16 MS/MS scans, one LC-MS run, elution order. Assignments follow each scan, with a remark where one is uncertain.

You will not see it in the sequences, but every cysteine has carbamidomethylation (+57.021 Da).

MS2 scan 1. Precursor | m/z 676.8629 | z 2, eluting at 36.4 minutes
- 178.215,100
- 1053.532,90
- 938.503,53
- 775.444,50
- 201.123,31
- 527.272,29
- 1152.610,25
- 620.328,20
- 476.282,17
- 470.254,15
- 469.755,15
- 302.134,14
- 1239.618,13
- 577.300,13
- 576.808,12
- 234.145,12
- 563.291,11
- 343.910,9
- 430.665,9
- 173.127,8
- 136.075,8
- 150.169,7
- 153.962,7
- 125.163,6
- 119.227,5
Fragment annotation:
136.08 → immonium Y
173.13 → a2
201.12 → b2
234.15 → y2
302.13 → SVD internal
469.76 → y6++
470.25 → y6++ M+1
476.28 → y3
527.27 → y7++
576.81 → y8++
620.33 → y9++
775.44 → y5
938.50 → y6
1053.53 → y7
1152.61 → y8
1239.62 → y9
Possible peptides:
- LSVDYGK(+114.04)K(+114.04)SK: 35%
Measured neutral mass: 1351.711 Da

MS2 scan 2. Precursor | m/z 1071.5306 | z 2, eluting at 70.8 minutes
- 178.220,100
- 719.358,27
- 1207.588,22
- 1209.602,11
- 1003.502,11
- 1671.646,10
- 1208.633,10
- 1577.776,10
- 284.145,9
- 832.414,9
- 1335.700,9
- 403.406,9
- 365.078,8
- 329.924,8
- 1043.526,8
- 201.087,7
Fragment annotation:
201.09 → b2
719.36 → y6
1003.50 → y9
1207.59 → y11
1577.78 → y13
Possible peptides:
- AEVYTK(+114.04)QGFGNLPICMAK via the M+1 peak: 90%
Calculated mass: 2140.0445 Da; Cleavages seen: 5 of 17; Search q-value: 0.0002; Measured neutral mass: 2141.047 Da (M+1 peak); Order not shown by the fragments: A1-E2, V3-T5, K6-Q7, G8-F9, G10-L12, P13-K18

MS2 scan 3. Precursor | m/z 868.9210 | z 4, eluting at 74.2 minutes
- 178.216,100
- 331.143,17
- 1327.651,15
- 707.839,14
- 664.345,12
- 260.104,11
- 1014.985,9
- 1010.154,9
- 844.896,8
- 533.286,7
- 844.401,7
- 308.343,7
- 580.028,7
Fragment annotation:
260.10 → b2
331.14 → b3
707.84 → y14++
844.40 → y16++
844.90 → y16++ M+1
1010.15 → y29+++
1327.65 → y13
Possible peptides:
- VCALGGSK(+114.04)AHDGGIYAISWSPDSTHLLSASGDK via the M+1 peak: 60%
Measured neutral mass: 3471.655 Da (M+1 peak)

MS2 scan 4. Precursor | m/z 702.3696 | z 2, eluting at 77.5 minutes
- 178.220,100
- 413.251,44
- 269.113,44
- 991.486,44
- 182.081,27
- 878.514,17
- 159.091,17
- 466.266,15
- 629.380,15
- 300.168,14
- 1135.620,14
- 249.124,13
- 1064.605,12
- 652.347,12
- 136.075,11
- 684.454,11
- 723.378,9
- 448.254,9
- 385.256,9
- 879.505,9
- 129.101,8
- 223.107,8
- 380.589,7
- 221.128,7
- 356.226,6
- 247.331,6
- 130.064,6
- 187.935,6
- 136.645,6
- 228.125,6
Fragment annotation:
136.08 → immonium Y
159.09 → immonium W
182.08 → y1
269.11 → y2
300.17 → b2
356.23 → K(+114.04)L internal
385.26 → a3
413.25 → b3
466.27 → PGPTL internal
652.35 → PGPTLW internal
878.51 → b8
991.49 → y9
1064.61 → b9
1135.62 → b10
Possible peptides:
- GK(+114.04)LPGPTLWASY: 99%
Calculated mass: 1402.7245 Da; Cleavages seen: 6 of 11; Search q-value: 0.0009; Measured neutral mass: 1402.725 Da; Order not shown by the fragments: G1-K2, P4-L8

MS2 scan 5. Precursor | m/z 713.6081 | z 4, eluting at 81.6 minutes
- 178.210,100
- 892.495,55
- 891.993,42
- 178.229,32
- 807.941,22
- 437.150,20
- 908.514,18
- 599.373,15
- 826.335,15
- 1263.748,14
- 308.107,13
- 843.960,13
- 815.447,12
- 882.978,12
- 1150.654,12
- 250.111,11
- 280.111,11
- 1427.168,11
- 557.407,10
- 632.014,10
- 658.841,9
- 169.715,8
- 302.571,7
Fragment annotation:
280.11 → a2
308.11 → b2
437.15 → b3
599.37 → y5
807.94 → y13++
826.34 → b6
882.98 → y15-H2O++
891.99 → y15++
892.50 → y15++ M+1
908.51 → y8
1150.65 → y9
1263.75 → y10
Possible peptides:
- CFEFELNQPATSYLK(+114.04)ATHPELIK via the M+1 peak: 85%
Calculated mass: 2849.4058 Da; Cleavages seen: 9 of 22; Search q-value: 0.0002; Measured neutral mass: 2850.403 Da (M+1 peak); Order not shown by the fragments: C1-F2, F4-L6, N7-Q8, P9-A10, T11-Y13, A16-H18, P19-K23

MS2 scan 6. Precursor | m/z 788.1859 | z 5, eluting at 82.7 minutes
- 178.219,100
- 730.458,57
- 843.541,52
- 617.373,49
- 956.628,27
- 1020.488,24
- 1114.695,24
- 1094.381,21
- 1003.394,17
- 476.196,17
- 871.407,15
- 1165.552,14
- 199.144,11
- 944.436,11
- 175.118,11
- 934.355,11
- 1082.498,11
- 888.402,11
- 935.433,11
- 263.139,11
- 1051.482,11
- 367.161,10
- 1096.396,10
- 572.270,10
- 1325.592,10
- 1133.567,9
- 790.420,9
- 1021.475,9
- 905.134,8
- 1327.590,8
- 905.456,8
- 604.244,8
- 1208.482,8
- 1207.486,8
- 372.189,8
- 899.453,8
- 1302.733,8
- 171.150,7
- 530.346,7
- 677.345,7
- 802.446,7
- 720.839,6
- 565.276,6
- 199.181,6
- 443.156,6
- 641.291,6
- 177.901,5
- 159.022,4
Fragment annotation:
175.12 → y1
372.19 → b2
530.35 → y3
572.27 → b4
604.24 → b9++
617.37 → y4
641.29 → b5-H2O
730.46 → y5
843.54 → y6
934.36 → b7
956.63 → y7
1094.38 → b8
1114.70 → y9
1165.55 → y32+++
1207.49 → b9
1208.48 → b9 M+1
1302.73 → y11
Possible peptides:
- K(+114.04)EAESCDCLQGFQLTHSLGGGTGSGMGTLLISK(+114.04)IR: 30%
- K(+114.04)EAESCDCLQGFQLTHSLGGGTGSGMGTLLLSK(+114.04)IR: 10%
Measured neutral mass: 3935.893 Da

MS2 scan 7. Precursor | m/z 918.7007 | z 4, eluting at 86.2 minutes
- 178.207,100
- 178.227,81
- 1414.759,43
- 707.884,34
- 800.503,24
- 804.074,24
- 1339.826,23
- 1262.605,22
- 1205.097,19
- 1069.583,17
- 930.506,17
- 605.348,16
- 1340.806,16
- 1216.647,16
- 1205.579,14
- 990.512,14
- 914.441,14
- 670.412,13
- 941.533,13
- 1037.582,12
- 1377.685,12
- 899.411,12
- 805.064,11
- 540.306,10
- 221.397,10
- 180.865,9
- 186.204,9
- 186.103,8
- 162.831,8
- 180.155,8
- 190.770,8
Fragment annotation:
605.35 → y5
899.41 → b8
914.44 → b22+++
930.51 → y8
1205.10 → y19++
1262.61 → b11
1377.69 → y22-H2O++
Possible peptides:
- GVDRIDENYSLPTCK(+114.04)GFFNIYHPLDPVAYR via the M+1 peak: 60%
Measured neutral mass: 3670.774 Da (M+1 peak)

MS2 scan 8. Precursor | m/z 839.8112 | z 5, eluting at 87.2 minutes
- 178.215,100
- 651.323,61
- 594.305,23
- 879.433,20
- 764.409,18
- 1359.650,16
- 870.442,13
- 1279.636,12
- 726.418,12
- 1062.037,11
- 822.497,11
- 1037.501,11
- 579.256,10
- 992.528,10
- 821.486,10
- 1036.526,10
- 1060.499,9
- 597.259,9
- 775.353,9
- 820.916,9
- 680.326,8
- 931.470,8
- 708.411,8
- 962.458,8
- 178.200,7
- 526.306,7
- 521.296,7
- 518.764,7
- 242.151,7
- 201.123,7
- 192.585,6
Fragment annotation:
579.26 → b6-H2O
594.31 → y5
597.26 → b6
651.32 → y6
680.33 → b12-NH3++
764.41 → y7
820.92 → b14++
870.44 → b15++
879.43 → y8
992.53 → y9
1062.04 → y20++
1279.64 → b11
1359.65 → b12-NH3
Possible peptides:
- ETHASAPVK(+114.04)MLPTYVCATPDGTEKGDFLALDLGGTNFR via the M+1 peak: 85%
Calculated mass: 4193.0198 Da; Cleavages seen: 10 of 37; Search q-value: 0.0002; Measured neutral mass: 4194.020 Da (M+1 peak); Order not shown by the fragments: E1-A6, P7-L11, P12-Y14, C16-T18, P19-A29, G34-R38

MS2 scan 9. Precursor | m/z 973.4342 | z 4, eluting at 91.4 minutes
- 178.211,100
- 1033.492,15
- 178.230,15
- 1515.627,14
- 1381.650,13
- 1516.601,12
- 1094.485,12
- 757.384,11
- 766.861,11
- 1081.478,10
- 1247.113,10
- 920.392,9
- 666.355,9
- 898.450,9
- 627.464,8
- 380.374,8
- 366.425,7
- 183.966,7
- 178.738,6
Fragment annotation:
757.38 → y6
1033.49 → y8
1381.65 → y11
1515.63 → b13
Possible peptides:
- DAEAHPWLSDYDDLTSATYDK(+114.04)GYQFEEENPLR via the M+1 peak: 60%
Measured neutral mass: 3889.708 Da (M+1 peak)

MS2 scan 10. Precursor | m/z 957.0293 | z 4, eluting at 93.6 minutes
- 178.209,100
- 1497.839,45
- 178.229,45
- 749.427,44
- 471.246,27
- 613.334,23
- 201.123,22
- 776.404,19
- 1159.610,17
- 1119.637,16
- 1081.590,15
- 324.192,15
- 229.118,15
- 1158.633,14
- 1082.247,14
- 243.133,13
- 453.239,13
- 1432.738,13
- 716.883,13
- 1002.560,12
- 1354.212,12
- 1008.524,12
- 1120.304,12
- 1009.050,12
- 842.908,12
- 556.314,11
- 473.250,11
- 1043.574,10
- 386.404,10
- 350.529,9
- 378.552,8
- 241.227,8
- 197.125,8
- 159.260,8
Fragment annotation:
201.12 → a2
229.12 → b2
243.13 → IE internal
324.19 → b3-H2O
453.24 → b4-H2O
471.25 → b4
556.31 → y6
613.33 → y7
749.43 → y14++
776.40 → y8
1002.56 → y10
1008.52 → b17++
1081.59 → y21-H2O++
1158.63 → y12
1354.21 → b23-NH3++
1497.84 → y14
Possible peptides:
- EVIELPVK(+114.04)HPELFEALGIAQPK(+114.04)GVLLYGPPGTGK: 30%
Measured neutral mass: 3824.088 Da

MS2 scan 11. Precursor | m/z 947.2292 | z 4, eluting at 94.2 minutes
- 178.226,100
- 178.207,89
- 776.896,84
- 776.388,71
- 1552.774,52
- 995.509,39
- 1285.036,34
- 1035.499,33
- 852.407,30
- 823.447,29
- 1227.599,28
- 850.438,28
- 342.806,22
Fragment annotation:
776.39 → y12++
776.90 → y12++ M+1
823.45 → b14++
850.44 → b15-NH3++
852.41 → b7
995.51 → b18++
1227.60 → y9
Possible peptides:
- NIVHCDLKPENVLLASADPFPQVK(+114.04)LCDFGFAR via the M+1 peak: 55%
Measured neutral mass: 3784.888 Da (M+1 peak)

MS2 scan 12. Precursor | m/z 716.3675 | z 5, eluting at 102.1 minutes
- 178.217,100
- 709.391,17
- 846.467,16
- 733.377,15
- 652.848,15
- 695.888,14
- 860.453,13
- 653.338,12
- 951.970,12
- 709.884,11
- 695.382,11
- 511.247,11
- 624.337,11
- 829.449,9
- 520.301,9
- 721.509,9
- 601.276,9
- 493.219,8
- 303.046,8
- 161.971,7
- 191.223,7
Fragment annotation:
511.25 → b8++
624.34 → b10++
652.85 → b11++
709.39 → b12++
733.38 → y5
829.45 → y6-NH3
846.47 → y6
951.97 → y15++
Possible peptides:
- HYLDQLNHILGILGSPSQEDLNCIINMK(+114.04)AR via the M+1 peak: 60%
Measured neutral mass: 3576.801 Da (M+1 peak)

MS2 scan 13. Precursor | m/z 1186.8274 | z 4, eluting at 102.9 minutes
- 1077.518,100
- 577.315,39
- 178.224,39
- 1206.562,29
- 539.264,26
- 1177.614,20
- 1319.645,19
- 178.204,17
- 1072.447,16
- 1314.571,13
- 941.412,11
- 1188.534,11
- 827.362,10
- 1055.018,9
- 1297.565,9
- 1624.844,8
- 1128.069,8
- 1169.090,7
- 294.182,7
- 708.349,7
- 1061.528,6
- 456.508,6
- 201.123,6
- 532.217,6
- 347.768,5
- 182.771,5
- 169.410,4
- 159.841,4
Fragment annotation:
201.12 → a2
294.18 → y2
539.26 → y9++
577.32 → y4
708.35 → y5
1077.52 → y9
1128.07 → b18++
1169.09 → b19-NH3++
1177.61 → b8
1206.56 → y10
1319.65 → y11
1624.84 → b12
Possible peptides:
- EVSTYIK(+114.04)K(+114.04)IGYNPDTVAFVPISGWNGDNMLEPSANMPWFK: 30%
Measured neutral mass: 4743.280 Da

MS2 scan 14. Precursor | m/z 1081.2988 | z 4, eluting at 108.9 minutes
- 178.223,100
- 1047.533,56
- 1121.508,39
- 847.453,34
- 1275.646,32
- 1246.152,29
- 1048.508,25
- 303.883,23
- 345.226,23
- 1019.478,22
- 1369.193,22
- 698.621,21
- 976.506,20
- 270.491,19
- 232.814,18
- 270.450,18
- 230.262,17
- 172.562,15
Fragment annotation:
345.23 → y3
847.45 → y7
976.51 → y8
1047.53 → y9
1121.51 → b12
1275.65 → y11
1369.19 → b25++
Possible peptides:
- HEAGEALGAIGDPEVLEILK(+114.04)QYSSDPVIEVAETCQLAVR via the M+1 peak: 60%
Measured neutral mass: 4321.166 Da (M+1 peak)

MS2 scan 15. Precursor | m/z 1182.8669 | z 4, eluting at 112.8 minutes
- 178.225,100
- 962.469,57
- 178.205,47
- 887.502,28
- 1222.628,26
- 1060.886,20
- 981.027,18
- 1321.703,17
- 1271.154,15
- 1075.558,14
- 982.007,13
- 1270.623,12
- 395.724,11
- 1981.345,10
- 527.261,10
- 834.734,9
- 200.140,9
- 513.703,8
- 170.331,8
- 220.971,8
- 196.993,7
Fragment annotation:
200.14 → a2
527.26 → PPGFQ internal
962.47 → y7
981.03 → y16++
1075.56 → y8
1222.63 → y9
1321.70 → y10
Possible peptides:
- NIPPYFVALVPQEEELDDQKIQVTPPGFQLVFLPFADDK(+114.04)R via the M+1 peak: 60%
Measured neutral mass: 4727.438 Da (M+1 peak)

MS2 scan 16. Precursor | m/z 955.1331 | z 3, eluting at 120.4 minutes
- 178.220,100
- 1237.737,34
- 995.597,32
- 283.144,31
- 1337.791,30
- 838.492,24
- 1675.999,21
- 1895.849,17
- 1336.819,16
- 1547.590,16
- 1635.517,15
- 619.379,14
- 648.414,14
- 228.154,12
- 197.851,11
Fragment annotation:
283.14 → a2
619.38 → y9++
648.41 → y5
838.49 → y13++
995.60 → y8
1237.74 → y9
1336.82 → y10
1676.00 → y13
Possible peptides:
- YFDSCN(+0.98)GDLDPEIVK(+114.04)SFLFQLLK: 60%
Measured neutral mass: 2862.377 Da

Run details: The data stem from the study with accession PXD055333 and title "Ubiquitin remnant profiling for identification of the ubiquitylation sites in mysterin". This one is from Homo sapiens. Sample conditions: strain: HEK293T; material: cells; genotype: mysterin RING finger mutant (H4014N) overexpression; extract: K-ε-GG ubiquitin remnant peptide enrichment. The digestion used trypsin. Which instrument and fragmentation? Orbitrap Fusion Lumos and HCD.